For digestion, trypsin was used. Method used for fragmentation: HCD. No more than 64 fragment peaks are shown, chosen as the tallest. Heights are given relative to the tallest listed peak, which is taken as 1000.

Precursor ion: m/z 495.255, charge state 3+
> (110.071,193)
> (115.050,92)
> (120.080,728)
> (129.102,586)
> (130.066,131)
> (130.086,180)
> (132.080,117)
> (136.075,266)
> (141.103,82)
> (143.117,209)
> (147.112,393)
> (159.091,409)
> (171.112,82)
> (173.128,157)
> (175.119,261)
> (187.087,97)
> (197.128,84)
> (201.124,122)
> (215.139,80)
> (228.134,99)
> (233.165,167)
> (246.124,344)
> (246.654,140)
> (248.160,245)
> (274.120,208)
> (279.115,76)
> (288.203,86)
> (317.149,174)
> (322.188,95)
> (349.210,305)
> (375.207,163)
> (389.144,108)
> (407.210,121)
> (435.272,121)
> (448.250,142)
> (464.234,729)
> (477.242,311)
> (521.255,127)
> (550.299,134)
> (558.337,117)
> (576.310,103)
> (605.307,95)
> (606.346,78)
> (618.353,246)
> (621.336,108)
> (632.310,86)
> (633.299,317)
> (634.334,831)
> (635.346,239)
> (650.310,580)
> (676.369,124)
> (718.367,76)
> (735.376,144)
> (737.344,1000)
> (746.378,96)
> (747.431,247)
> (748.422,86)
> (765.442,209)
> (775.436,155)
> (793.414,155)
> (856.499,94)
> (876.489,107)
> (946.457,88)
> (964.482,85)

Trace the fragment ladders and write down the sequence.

A precursor at m/z 495.255 with charge 3+ means a neutral mass of 1482.743 Da.

Take water plus a proton (19.018) as the start and read the y series from the C-terminus:
y1 147.112: +128.094 = K
y2 248.160: +101.048 = T
y3 349.210: +101.050 = T
y4 464.234: +115.024 = D
y5 650.310: +186.076 = W
y6 737.344: +87.034 = S
y(n) 964.482: +227.138 = a gap (could be A + R, or L/I + N, or Q + V, in either order)
Spacing between the final y ion and MH+: 519.27 = residues not identified by this step

The b-ion series, read from the N-terminus, with a start of 1.007 (one proton):
b(n) 407.210: +406.203 = residues not identified by this step
b(n) 634.334: +227.124 = a gap (could be A + R, or L/I + N, or Q + V, in either order)
b(n) 747.431: +113.097 = L/I

Given the precursor mass, the b ion at 407.210 and the y ion at 964.482 break bonds that are 113.07 apart: L/I
Given the precursor mass, the b ion at 634.334 and the y ion at 964.482 break bonds that are 114.06 apart: perhaps N, or G + G

These steps get as far as <gap 406.203>L<gap 114.06>LSWDTTK, leaving the gaps open. L = Leu or Ile.

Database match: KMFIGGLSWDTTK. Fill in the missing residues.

- KMF: calculated 406.204, observed 406.203
- GG: calculated 114.043, observed 114.06
Whole peptide: calculated 1482.754 Da, measured 1482.743.

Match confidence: confident
Fragment matches: y1+ = 147.112, y2+ = 248.160, y3+ = 349.210, y4+ = 464.234, y5+ = 650.310, y6+ = 737.344, y9+ = 964.482, b3+ = 407.210, b6+ = 634.334, b7+ = 747.431, y1-H2O+ = 129.102, y1-NH3+ = 130.086, y5-H2O+ = 632.310, y5-NH3++ = 317.149, y9-H2O+ = 946.457, a6+ = 606.346, int. GG = 115.050, int. IG-CO = 143.117, int. IG = 171.112, int. LS-CO = 173.128, int. LS = 201.124, int. IGG = 228.134, int. SW-CO = 246.124, int. SW = 274.120, int. MF = 279.115, int. SWD = 389.144, Imm-F = 120.080, Imm-W = 159.091